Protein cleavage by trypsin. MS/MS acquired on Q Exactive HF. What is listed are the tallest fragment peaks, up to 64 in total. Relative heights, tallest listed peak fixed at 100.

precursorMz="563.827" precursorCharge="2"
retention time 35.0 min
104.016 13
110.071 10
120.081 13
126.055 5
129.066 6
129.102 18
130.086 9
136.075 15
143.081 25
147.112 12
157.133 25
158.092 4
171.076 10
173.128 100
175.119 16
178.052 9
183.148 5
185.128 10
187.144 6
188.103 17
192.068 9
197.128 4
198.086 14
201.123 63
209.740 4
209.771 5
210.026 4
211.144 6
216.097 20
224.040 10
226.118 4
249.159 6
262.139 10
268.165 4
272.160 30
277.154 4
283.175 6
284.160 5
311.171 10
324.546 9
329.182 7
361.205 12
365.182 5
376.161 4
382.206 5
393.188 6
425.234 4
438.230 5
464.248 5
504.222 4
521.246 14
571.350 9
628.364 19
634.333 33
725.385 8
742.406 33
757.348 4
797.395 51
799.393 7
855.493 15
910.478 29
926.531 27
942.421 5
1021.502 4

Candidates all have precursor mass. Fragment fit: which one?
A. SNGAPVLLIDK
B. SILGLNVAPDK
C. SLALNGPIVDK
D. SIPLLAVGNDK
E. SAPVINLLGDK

Best fit: C
Counting the matched b and y ions gives 2 for A, 4 for B, 10 for C, 4 for D and 2 for E.

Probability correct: 0.99
Identified fragments: 147.11 -> y1, 262.14 -> y2, 361.21 -> y3, 571.35 -> y5, 628.36 -> y6, 742.41 -> y7, 855.49 -> y8, 926.53 -> y9, 201.12 -> b2, 272.16 -> b3, 129.10 -> y1-H2O, 130.09 -> y1-NH3, 725.39 -> y7-NH3, 173.13 -> a2, 268.17 -> internal GPI, 382.21 -> internal LNGP